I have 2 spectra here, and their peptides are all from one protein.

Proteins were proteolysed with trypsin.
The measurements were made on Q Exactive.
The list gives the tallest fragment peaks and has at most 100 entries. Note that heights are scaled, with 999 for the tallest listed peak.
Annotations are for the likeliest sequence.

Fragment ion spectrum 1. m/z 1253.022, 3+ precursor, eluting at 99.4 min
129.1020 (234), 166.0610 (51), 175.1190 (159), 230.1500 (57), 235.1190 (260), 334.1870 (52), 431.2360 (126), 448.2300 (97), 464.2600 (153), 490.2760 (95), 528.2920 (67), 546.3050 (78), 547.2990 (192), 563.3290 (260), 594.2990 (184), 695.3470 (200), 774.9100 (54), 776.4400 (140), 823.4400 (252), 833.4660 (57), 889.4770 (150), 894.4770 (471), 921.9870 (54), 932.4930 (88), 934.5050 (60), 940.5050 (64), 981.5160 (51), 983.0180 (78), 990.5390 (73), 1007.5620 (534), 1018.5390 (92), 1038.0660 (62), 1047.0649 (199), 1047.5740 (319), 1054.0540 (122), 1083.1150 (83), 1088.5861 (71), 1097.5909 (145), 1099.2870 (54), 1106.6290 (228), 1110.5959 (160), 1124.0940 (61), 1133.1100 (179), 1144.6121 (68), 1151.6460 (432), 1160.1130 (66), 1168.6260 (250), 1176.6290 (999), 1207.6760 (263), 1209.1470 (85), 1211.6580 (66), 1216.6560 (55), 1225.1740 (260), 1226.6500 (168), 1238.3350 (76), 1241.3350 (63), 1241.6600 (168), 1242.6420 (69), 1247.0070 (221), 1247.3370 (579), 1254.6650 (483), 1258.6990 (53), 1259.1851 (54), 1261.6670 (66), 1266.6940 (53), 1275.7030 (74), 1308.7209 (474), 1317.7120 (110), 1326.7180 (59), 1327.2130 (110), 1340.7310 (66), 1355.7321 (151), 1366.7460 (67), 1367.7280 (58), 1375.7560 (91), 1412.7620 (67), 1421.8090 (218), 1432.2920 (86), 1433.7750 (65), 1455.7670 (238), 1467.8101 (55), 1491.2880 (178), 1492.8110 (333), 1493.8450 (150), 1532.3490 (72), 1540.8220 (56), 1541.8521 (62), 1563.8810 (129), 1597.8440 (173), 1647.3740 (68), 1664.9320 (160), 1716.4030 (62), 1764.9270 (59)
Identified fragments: 175.1190 is y1 | 230.1500 is b2 | 235.1190 is internal-PH | 334.1870 is internal-PHV | 431.2360 is y5 | 448.2300 is internal-PHVN | 464.2600 is b4 | 546.3050 is b5-NH3 | 547.2990 is internal-PHVNV | 563.3290 is b5 | 594.2990 is y6 | 695.3470 is y7 | 776.4400 is b7 | 823.4400 is y8 | 833.4660 is b8 | 889.4770 is b17(2+) | 894.4770 is y9 | 934.5050 is b9 | 981.5160 is b19-H2O(2+) | 1007.5620 is y10 | 1038.0660 is b20-H2O(2+) | 1047.0649 is b20(2+) | 1047.5740 is b20(2+) M+1 | 1083.1150 is y22(2+) | 1088.5861 is b21-H2O(2+) | 1097.5909 is b21(2+) | 1106.6290 is y11 | 1124.0940 is b22-H2O(2+) | 1133.1100 is b22(2+) | 1151.6460 is y23(2+) | 1160.1130 is b23-NH3(2+) | 1168.6260 is b23(2+) | 1207.6760 is y12 | 1209.1470 is y24(2+) | 1216.6560 is b24-NH3(2+) | 1225.1740 is b24(2+) | 1241.6600 is b12 | 1247.0070 is prec-H2O(3+) | 1247.3370 is prec-NH3(3+) | 1258.6990 is y25(2+) | 1266.6940 is b25-H2O(2+) | 1275.7030 is b25(2+) | 1308.7209 is y13 | 1317.7120 is b26-NH3(2+) | 1327.2130 is y26(2+) | 1340.7310 is b13 | 1355.7321 is y27(2+) | 1366.7460 is b27-H2O(2+) | 1375.7560 is b27(2+) | 1421.8090 is y14 | 1432.2920 is b28(2+) | 1455.7670 is b14 | 1467.8101 is b29(2+) | 1563.8810 is y16 | 1664.9320 is y17
Proposed sequence: TKPHVNVGTIGHVDHGKTTLTAAITTVLAKTYGGAAR
ID confidence: 98%

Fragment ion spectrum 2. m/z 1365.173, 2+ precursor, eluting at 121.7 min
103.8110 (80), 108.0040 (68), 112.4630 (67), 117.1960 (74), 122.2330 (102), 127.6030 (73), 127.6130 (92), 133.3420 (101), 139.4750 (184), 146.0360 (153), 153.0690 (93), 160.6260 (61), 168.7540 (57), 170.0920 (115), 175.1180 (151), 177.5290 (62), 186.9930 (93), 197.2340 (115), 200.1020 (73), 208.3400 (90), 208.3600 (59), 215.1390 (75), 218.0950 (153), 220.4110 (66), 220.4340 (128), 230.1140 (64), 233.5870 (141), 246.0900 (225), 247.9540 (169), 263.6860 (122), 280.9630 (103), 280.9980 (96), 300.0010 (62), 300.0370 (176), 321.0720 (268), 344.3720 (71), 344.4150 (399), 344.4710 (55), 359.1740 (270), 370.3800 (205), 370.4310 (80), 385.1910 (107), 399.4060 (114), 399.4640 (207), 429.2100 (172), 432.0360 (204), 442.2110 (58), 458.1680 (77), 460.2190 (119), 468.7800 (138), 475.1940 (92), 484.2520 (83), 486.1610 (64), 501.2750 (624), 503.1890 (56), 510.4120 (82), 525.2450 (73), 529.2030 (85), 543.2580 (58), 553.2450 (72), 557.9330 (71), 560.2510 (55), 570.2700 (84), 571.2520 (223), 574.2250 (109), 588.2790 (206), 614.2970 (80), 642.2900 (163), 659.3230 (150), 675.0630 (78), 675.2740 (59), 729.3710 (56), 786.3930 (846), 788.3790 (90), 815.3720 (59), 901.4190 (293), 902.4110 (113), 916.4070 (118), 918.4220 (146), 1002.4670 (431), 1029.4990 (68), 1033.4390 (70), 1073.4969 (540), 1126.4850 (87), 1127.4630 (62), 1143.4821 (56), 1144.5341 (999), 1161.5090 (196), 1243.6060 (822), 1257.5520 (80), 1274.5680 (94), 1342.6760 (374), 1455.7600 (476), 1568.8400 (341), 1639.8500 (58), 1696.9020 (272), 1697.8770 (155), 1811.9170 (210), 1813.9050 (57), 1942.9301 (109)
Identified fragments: 175.1180 is y1 | 200.1020 is internal-AQ | 215.1390 is internal-IT | 218.0950 is a2 | 230.1140 is internal-QT | 246.0900 is b2 | 359.1740 is b3 | 442.2110 is b4-H2O | 460.2190 is b4 | 484.2520 is y4-NH3 | 501.2750 is y4 | 570.2700 is b6-H2O | 571.2520 is b6-NH3 | 588.2790 is b6 | 614.2970 is y5-H2O | 642.2900 is b7-NH3 | 659.3230 is b7 | 729.3710 is y6 | 786.3930 is y7 | 901.4190 is y8 | 918.4220 is b9 | 1002.4670 is y9 | 1033.4390 is b10 | 1073.4969 is y10 | 1143.4821 is b12-H2O | 1144.5341 is y11 | 1161.5090 is b12 | 1243.6060 is y12 | 1257.5520 is b13-NH3 | 1274.5680 is b13 | 1342.6760 is y13 | 1455.7600 is y14 | 1568.8400 is y15 | 1696.9020 is y17 | 1811.9170 is y18
Proposed sequence: NMITGAAQMDGAILVVAATDGPMPQTR
ID confidence: 99%

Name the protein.
Elongation factor Tu (tufA, P0A6N3, Escherichia coli).

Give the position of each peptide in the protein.
TKPHVNVGTIGHVDHGKTTLTAAITTVLAKTYGGAAR (9-45), NMITGAAQMDGAILVVAATDGPMPQTR (91-117).

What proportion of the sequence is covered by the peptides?
They account for 64 of the protein's 394 residues (16%).